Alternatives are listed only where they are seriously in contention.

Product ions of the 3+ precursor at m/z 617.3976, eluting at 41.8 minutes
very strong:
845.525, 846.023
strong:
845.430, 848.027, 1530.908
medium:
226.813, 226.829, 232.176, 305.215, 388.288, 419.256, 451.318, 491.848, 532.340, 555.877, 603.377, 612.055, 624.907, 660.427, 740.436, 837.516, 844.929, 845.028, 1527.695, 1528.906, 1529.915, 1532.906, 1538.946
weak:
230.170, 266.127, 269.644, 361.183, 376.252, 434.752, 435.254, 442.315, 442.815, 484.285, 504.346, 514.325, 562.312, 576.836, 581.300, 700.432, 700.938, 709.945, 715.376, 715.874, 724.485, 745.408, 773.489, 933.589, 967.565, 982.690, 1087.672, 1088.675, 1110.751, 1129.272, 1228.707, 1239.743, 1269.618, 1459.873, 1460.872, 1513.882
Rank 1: [TMTpro]-NIAHQVK[TMTpro]K[TMTpro]
Posterior probability: 99%
Other contenders: none in contention
Mods: a TMTpro tag on the N-terminus, a TMTpro tag on K7 and a TMTpro tag on K8
Calculated mass: 1849.1719 Da
Intensity explained: 19%
Neutral mass: 1849.171 Da
What each peak is:
- cleaved tag, 305.215
- b1, 419.256
- b5^2, 434.752
- y2^2, 442.315
- y2^2+i, 442.815
- y1, 451.318
- b6^2, 484.285
- y3^2, 491.848
- a2, 504.346
- b2-H2O, 514.325
- b2, 532.340
- y4^2, 555.877
- b3, 603.377
- b7^2, 700.432
- b7^2+i, 700.938
- b4, 740.436
- b6, 967.565
- y3, 982.690
- y4, 1110.751

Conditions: Proteolysis was carried out with trypsin. Source instrument: Orbitrap Fusion Lumos.